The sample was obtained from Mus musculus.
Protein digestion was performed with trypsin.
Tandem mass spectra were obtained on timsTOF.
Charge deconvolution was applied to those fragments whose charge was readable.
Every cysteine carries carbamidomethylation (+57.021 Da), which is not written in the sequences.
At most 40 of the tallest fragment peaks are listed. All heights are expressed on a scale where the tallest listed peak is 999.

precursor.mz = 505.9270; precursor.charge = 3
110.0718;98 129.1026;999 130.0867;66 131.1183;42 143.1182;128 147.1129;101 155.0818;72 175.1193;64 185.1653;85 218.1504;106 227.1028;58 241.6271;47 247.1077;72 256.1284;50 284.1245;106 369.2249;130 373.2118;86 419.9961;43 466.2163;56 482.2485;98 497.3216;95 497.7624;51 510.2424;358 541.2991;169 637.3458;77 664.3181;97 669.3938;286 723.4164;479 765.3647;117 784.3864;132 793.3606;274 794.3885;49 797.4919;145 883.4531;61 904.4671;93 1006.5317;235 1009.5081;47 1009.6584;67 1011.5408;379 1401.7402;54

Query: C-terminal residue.
Arginine [R].

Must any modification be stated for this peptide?
No.

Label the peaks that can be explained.
110.0718 -> immonium H, 175.1193 -> y1, 284.1245 -> PGE internal, 369.2249 -> y3, 482.2485 -> a4, 497.3216 -> y4, 510.2424 -> b4, 664.3181 -> b6, 723.4164 -> y6, 765.3647 -> a7, 793.3606 -> b7, 1006.5317 -> y9

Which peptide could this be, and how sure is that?
- RDTHPGEPEKPPR (99%)

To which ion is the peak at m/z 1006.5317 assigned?
The peak at m/z 1006.5317 is y9: the last 9 residues (PGEPEKPPR), charge 1+.